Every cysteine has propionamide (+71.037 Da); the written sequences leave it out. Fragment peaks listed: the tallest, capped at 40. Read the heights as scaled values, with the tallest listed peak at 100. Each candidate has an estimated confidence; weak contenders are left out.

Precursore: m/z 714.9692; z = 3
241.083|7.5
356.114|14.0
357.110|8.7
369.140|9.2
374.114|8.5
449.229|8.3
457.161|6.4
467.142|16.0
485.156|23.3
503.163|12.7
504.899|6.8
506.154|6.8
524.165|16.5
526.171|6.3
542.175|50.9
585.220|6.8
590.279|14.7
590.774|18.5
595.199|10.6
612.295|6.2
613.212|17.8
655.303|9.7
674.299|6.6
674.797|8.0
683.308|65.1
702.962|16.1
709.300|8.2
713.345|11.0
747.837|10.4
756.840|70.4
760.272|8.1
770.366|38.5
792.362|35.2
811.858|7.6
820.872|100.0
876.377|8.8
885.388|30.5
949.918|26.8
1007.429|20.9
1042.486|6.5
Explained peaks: {"y4": 449.229, "y5 +Y": 612.295, "y6 +T": 713.345, "y7 +G": 770.366, "y10 +GSQ": 1042.486, "y11²⁺ +H": 590.279, "y13²⁺ +GE": 683.308, "y14²⁺ +F": 756.840, "y15²⁺ +A": 792.362, "y16²⁺ +G": 820.872, "y17²⁺ +E": 885.388, "y18²⁺ +E": 949.918, "y19²⁺ +D": 1007.429, "b3 +EDE": 374.114, "b4 +E": 503.163, "y13-H2O²⁺": 674.299, "y13-NH3²⁺": 674.797, "y14-H2O²⁺": 747.837, "y16-H2O²⁺": 811.858, "y17-H2O²⁺": 876.377, "b3-H2O": 356.114, "b4-H2O": 485.156, "b5-H2O": 542.175, "b6-H2O": 613.212, "b7-H2O": 760.272, "precursor-NH3³⁺": 709.300}
Match: EDEEGAFGEHGSQGTYSNTK [secure, 99%]
Mods: none; Calculated mass: 2141.8774 Da; Matched intensity: 81%; Bond coverage: 13 of 19; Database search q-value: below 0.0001; Source protein: Microtubule-associated protein 2 (MAP2, P11137); Taxon: Homo sapiens; Observed mass: 2141.886 Da; Residues whose order the peaks leave open: G8-E9, G11-Q13, S17-K20

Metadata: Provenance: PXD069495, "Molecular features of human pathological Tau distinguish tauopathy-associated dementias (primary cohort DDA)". In terms of species, the sample is from Homo sapiens. Recorded for this sample: material: cerebral cortex; clinical group: chronic traumatic encephalopathy; extract: sarkosyl-insoluble fraction. Digestion: trypsin. Run on timsTOF Pro.